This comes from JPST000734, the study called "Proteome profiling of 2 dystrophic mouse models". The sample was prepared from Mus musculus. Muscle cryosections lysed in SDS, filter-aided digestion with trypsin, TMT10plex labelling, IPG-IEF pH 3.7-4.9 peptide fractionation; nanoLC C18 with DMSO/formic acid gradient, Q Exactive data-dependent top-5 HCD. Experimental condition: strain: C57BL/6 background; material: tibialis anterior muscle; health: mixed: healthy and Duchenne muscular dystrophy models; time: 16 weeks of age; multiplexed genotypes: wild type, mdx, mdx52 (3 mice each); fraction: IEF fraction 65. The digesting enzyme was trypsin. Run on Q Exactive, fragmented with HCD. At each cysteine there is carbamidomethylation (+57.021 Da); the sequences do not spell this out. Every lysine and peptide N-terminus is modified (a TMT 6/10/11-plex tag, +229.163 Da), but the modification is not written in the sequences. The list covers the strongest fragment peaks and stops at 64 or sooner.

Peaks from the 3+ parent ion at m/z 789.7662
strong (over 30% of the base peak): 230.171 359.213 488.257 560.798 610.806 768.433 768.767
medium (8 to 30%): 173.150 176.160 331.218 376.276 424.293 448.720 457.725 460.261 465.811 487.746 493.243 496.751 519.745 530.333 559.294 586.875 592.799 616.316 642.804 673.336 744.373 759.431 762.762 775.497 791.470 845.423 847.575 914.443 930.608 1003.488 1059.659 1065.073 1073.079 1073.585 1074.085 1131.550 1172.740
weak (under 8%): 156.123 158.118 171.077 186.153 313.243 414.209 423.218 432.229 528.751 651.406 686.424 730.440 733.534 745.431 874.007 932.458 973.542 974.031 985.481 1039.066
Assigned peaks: 376.28: y1, 733.53: y2, 847.58: y3, 424.29: y3++, 359.21: b1, 488.26: b2, 559.29: b3, 616.32: b4, 673.34: b5, 744.37: b6, 845.42: b7, 932.46: b8, 1003.49: b9, 1131.55: b10, 1059.66: y5-CH4SO, 1172.74: y6-CH4SO, 914.44: b8-H2O, 985.48: b9-H2O, 331.22: a1, 460.26: a2, 768.43: precursor-CH4SO+++, 230.17: cleaved tag, 768.77: precursor-CH4SO+++ iso1
Match: EEAGGATSAQIEM[Oxidation]NKK
P(correct): 0.99
PTMs: oxidation on M13
Calculated monoisotopic mass: 2366.2720 Da
Mass error: +2.0 ppm
Bonds covered: 13 of 15
Measured neutral mass: 2366.277 Da
Residues the ladder does not order: I11-M13